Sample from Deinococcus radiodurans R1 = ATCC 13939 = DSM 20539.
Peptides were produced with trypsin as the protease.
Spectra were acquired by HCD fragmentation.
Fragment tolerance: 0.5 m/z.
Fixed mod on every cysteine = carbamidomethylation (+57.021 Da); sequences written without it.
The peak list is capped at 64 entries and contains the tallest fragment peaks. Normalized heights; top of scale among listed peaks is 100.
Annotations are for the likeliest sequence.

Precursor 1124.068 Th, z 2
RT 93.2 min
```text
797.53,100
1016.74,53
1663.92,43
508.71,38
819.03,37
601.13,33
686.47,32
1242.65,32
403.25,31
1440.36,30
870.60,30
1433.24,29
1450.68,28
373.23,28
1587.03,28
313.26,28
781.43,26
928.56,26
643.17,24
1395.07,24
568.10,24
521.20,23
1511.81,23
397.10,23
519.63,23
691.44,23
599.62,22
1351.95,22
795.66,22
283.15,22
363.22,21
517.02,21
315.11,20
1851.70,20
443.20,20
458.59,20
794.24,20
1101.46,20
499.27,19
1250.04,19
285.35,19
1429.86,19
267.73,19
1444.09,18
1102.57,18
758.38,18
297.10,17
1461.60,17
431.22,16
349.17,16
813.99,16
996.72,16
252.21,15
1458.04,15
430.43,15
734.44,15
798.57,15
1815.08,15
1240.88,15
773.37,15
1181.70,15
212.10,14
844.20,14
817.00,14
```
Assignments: {"797.53": "y7", "1663.92": "y15", "601.13": "y5", "1450.68": "b15", "373.23": "y3", "499.27": "a6", "285.35": "b4", "798.57": "y7 13C"}
Candidate: AAAAIEGGYFGDEVVPVEVPTR - strong
Modified residues: none
Molecular formula: C101H155N25O33
Theoretical neutral mass: 2246.1219 Da
Share of listed intensity explained: 19%
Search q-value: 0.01
From protein: Acetyl-CoA acetyltransferase (DR_1960, Q9RT09)
Precursor neutral mass: 2246.121 Da
Order not shown by the fragments: I5-G7, G8-V15, P16-V17, E18-V19, P20-R22